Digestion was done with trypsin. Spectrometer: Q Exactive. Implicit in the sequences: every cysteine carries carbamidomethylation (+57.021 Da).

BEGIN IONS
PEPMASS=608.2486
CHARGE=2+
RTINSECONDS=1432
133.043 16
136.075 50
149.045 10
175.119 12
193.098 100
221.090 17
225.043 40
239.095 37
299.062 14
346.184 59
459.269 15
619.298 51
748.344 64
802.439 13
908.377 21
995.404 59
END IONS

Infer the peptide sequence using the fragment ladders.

Precursor record: m/z 608.2486 | charge 2+ | neutral mass 1214.483 Da.

y series, reading in from the C-terminus, initial value water plus a proton (19.018):
y1 175.119: +156.101 = R
y(n) 346.184: +171.065 = a mass that would fit G + N
y(n) 459.269: +113.085 = L/I
y(n) 619.298: +160.029 = C(+57.02)
y(n) 748.344: +129.046 = E
y(n) 908.377: +160.033 = C(+57.02)
y(n) 995.404: +87.027 = S
Going from the last y ion to the whole peptide (MH+): 220.09 = a mass that would fit G + Y

Sequence with mass gaps: <gap 220.09>SCECL<gap 171.065>R. Any L could be I.

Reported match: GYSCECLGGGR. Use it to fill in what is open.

220.09 = GY (calculated 220.085)
171.065 = GGG (calculated 171.064)
Whole peptide: calculated 1214.481 Da, measured 1214.483.

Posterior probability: 99%
Fragment matches: 175.119: y1, 346.184: y4, 459.269: y5, 619.298: y6, 748.344: y7, 908.377: y8, 995.404: y9, 221.090: b2, 193.098: a2, 133.043: imm C(cam), 136.075: imm Y